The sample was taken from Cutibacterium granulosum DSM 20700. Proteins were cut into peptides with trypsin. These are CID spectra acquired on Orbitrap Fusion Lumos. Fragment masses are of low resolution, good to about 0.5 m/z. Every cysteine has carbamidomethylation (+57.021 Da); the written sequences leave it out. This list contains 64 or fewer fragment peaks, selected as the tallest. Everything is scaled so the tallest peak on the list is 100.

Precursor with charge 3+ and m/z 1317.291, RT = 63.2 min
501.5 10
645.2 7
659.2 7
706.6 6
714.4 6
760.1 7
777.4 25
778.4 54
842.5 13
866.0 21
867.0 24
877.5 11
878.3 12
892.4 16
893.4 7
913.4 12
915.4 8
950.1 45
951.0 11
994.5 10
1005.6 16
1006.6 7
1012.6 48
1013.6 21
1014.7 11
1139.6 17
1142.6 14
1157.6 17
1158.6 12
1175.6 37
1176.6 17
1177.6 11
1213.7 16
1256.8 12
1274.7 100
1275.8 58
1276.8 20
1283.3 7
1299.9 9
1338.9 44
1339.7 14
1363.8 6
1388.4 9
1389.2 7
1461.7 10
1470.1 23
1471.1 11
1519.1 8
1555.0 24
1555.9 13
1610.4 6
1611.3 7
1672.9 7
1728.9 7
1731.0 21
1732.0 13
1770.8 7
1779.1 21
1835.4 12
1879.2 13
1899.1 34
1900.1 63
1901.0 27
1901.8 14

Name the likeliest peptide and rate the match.
- GHSITSMQAVYVPADDYTDPAPATTFAHLDATTELSR (99%)

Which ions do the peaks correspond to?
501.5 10 ?
645.2 7 ?
659.2 7 ?
706.6 6 y6
714.4 6 b7
760.1 7 y21 3+
777.4 25 y7
778.4 54 ?
842.5 13 b8
866.0 21 y16 2+
867.0 24 ?
877.5 11 ?
878.3 12 ?
892.4 16 y8
893.4 7 y8 isotope
913.4 12 b9
915.4 8 ?
950.1 45 y18 2+
951.0 11 ?
994.5 10 b10-H2O
1005.6 16 y9
1006.6 7 y9 isotope
1012.6 48 b10
1013.6 21 b10 isotope
1014.7 11 ?
1139.6 17 y21 2+
1142.6 14 y10
1157.6 17 b11-H2O
1158.6 12 ?
1175.6 37 b11
1176.6 17 b11 isotope
1177.6 11 ?
1213.7 16 y11
1256.8 12 b12-H2O
1274.7 100 b12
1275.8 58 b12 isotope
1276.8 20 ?
1283.3 7 ?
1299.9 9 ?
1338.9 44 y25 2+
1339.7 14 ?
1363.8 6 ?
1388.4 9 y26 2+
1389.2 7 ?
1461.7 10 y13
1470.1 23 y27 2+
1471.1 11 ?
1519.1 8 y28 2+
1555.0 24 y29 2+
1555.9 13 ?
1610.4 6 ?
1611.3 7 ?
1672.9 7 b16
1728.9 7 ?
1731.0 21 y16
1732.0 13 y16 isotope
1770.8 7 ?
1779.1 21 ?
1835.4 12 y34 2+
1879.2 13 ?
1899.1 34 y18
1900.1 63 ?
1901.0 27 ?
1901.8 14 ?

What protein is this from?
ATP synthase subunit beta (atpD, U1F213), residues 308 to 344.

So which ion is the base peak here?
The peak at m/z 1274.7 belongs to b12, i.e. the first 12 residues (GHSITSMQAVYV), charge 1+.

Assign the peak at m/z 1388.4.
What appears at m/z 1388.4 is y26 2+, namely the last 26 residues (VPADDYTDPAPATTFAHLDATTELSR), charge 2+.